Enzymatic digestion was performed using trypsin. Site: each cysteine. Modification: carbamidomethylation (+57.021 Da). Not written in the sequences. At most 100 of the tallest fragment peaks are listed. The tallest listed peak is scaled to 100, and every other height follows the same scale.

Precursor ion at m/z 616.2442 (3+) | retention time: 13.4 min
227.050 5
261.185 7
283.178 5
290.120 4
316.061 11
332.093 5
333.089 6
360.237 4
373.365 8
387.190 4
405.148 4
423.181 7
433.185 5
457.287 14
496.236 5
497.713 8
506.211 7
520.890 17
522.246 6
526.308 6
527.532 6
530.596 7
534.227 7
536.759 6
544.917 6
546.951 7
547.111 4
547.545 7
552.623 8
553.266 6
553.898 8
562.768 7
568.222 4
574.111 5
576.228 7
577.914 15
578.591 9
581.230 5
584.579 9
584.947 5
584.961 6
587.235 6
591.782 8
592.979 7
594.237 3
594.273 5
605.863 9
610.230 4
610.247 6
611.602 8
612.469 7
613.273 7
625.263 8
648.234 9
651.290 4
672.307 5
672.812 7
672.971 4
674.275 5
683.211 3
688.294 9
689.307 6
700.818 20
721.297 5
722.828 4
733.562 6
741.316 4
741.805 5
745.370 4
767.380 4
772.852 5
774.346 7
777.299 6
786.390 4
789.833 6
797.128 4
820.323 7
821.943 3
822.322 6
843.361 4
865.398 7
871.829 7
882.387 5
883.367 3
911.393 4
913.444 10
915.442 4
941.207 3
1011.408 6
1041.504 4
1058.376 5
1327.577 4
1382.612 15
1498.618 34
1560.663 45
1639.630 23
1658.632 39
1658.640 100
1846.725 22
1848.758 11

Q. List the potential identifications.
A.
#1 STCGDSEVEEES[Phospho]PGKR, 99%

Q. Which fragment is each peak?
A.
360.237: y3
457.287: y4
882.387: y7
1011.408: y8
506.211: y8++
721.297: y12++
1498.618: y13
1658.640: y14
587.235: y15+++
526.308: y5-H3PO4
913.444: y8-H3PO4
672.307: y12-H3PO4++
700.818: y13-H3PO4++
1560.663: y14-H3PO4
871.829: y15-NH3++
610.247: prec-H2O+++
1846.725: prec
283.178: internal PGK
333.089: internal CGD
672.812: y12-H3PO4++ iso1